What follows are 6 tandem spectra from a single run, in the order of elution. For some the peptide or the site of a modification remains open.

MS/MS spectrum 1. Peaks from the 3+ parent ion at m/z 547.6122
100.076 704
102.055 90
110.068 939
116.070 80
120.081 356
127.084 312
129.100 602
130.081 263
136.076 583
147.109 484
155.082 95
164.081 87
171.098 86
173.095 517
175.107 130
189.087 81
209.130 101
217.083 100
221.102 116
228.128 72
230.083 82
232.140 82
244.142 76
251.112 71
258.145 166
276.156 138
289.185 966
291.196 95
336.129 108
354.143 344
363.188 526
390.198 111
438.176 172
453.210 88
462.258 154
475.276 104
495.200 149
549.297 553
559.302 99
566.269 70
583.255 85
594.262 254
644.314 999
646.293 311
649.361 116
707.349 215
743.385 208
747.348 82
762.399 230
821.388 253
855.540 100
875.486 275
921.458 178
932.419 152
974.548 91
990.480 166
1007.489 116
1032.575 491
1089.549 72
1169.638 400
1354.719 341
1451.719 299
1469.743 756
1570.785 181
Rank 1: no peptide assigned
Measured neutral mass: 1639.815 Da

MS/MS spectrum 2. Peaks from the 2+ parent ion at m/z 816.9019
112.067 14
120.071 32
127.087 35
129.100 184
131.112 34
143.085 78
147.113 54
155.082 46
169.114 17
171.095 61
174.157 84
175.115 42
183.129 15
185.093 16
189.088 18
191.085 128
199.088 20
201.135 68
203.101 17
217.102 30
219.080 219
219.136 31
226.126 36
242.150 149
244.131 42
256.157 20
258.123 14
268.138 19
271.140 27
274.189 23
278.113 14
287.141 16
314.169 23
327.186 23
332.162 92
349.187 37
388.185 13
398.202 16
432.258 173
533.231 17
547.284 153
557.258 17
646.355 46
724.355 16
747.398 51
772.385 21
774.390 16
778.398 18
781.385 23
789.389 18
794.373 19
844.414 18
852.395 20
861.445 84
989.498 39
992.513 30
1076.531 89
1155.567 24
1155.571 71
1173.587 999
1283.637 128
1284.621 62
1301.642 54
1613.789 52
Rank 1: SMIQPSQNTVN(+0.98)GTVR, probability 0.99
Explained intensity: 64%
Measured neutral mass: 1631.789 Da
Order not fixed by the main ion series: S1-M2, G12-T13, V14-R15
Interpreted peaks: [(1173.587, "y11"), (219.080, "b2"), (432.258, "y4"), (547.284, "y5"), (242.150, "IQ internal"), (191.085, "a2"), (1283.637, "y12-H2O"), (332.162, "b3"), (1076.531, "y10"), (861.445, "y8"), (1155.571, "y11-H2O"), (1284.621, "y12-NH3"), (1301.642, "y12"), (747.398, "y7"), (646.355, "y6"), (989.498, "y9"), (274.189, "y2"), (844.414, "y8-NH3"), (185.093, "PS internal")]

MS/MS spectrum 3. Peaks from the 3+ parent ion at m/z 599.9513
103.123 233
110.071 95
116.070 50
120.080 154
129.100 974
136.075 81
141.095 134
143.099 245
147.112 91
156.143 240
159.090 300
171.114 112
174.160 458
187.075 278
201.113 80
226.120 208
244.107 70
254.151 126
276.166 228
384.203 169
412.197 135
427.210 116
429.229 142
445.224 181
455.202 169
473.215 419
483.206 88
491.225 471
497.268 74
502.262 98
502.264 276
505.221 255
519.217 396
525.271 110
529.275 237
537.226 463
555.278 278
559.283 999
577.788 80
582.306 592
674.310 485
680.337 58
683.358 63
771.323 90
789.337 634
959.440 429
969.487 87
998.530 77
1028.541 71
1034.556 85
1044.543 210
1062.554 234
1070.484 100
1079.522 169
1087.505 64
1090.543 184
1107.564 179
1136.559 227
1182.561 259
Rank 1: EGIPAGWQGLDN(+0.98)GPETR, probability 0.99
Explained intensity: 29%
Measured neutral mass: 1796.832 Da
Order not fixed by the main ion series: E1-G6, G9-L10, P14-E15, T16-R17
Interpreted peaks: [(559.283, "y5"), (789.337, "y7"), (674.310, "y6"), (959.440, "y9"), (159.090, "W immonium"), (276.166, "y2"), (226.120, "PAG internal"), (412.197, "PAGW internal"), (525.271, "b6"), (1070.484, "y10-NH3"), (502.262, "y4"), (771.323, "y7-H2O"), (497.268, "a6"), (1087.505, "y10")]

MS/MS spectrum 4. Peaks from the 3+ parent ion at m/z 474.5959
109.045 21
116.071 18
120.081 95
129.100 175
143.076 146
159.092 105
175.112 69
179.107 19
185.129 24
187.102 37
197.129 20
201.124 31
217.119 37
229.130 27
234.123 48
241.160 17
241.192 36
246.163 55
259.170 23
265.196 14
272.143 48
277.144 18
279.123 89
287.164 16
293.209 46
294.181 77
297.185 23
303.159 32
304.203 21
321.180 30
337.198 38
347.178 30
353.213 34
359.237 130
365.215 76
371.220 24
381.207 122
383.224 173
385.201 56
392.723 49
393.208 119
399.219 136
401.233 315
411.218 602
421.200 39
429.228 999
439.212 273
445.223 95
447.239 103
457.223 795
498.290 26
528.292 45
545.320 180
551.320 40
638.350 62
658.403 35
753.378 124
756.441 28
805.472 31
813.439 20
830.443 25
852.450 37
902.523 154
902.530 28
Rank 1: LGVDIAVDSTGVFK picked at isotope +1, probability 0.90
Explained intensity: 7%
Measured neutral mass: 1420.766 Da (M+1 peak)
Order not fixed by the main ion series: L1-I5, T10-G11, F13-K14
Interpreted peaks: [(753.378, "y7"), (120.081, "F immonium"), (294.181, "y2"), (638.350, "y6"), (551.320, "y5"), (852.450, "y8"), (498.290, "b5"), (197.129, "y3^2")]

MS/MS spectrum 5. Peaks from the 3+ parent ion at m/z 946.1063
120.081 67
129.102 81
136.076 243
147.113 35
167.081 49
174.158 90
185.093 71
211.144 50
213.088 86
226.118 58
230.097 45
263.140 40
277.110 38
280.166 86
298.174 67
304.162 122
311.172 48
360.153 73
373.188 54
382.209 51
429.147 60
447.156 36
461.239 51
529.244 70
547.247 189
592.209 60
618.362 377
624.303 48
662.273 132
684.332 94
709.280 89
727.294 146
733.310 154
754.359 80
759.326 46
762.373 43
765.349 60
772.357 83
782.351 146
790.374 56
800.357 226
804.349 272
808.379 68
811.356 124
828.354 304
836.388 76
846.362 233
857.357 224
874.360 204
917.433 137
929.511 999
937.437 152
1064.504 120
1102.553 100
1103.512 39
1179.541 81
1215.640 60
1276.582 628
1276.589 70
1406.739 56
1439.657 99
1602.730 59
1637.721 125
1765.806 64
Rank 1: EM(+15.99)STYVPLPSIYYPDFIAAN(+0.98)QDER, probability 0.99
Explained intensity: 40%
Measured neutral mass: 2835.297 Da
Order not fixed by the main ion series: E1-V6, P7-L8, P9-Y12, Q21-D22, E23-R24
Interpreted peaks: [(1276.582, "y11"), (804.349, "y7"), (136.076, "Y immonium"), (547.247, "y4"), (733.310, "y6"), (937.437, "b8"), (727.294, "b6"), (917.433, "y8"), (662.273, "y5"), (304.162, "y2"), (1064.504, "y9"), (1439.657, "y12"), (709.280, "b6-H2O"), (213.088, "b2-CH4SO"), (280.166, "LPS-H2O internal"), (1179.541, "y10"), (360.153, "PDF internal"), (529.244, "y4-H2O"), (298.174, "LPS internal"), (120.081, "F immonium"), (461.239, "TYVP internal"), (624.303, "PSIYY internal"), (1103.512, "b10-H2O"), (447.156, "b4-H2O")]

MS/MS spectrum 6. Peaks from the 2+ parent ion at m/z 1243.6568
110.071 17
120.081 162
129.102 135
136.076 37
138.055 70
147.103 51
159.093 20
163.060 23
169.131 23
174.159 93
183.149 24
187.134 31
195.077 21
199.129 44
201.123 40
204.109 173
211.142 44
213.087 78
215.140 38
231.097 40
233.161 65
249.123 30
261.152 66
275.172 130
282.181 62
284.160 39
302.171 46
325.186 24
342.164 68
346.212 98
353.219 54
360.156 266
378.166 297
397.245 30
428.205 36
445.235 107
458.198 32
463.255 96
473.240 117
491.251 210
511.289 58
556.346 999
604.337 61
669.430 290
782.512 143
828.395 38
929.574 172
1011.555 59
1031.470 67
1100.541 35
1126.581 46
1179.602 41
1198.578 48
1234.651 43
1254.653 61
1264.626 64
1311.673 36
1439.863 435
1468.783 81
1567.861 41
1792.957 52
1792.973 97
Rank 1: SLTLYDPGAVTLQDLSTQFFLR picked at isotope +1, probability 0.90
Explained intensity: 12%
Measured neutral mass: 2485.299 Da (M+1 peak)
Order not fixed by the main ion series: S1-L2, L4-D6, P7-A9, T11-L12, L15-R22
Interpreted peaks: [(120.081, "F immonium"), (1468.783, "y12"), (1254.653, "y10"), (1011.555, "y8"), (1792.957, "y16"), (1126.581, "y9"), (302.171, "b3"), (1234.651, "p-NH3^2"), (1567.861, "y13"), (201.123, "b2"), (284.160, "b3-H2O"), (136.076, "Y immonium"), (397.245, "b4-H2O")]

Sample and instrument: The proteins underwent trypsin digestion.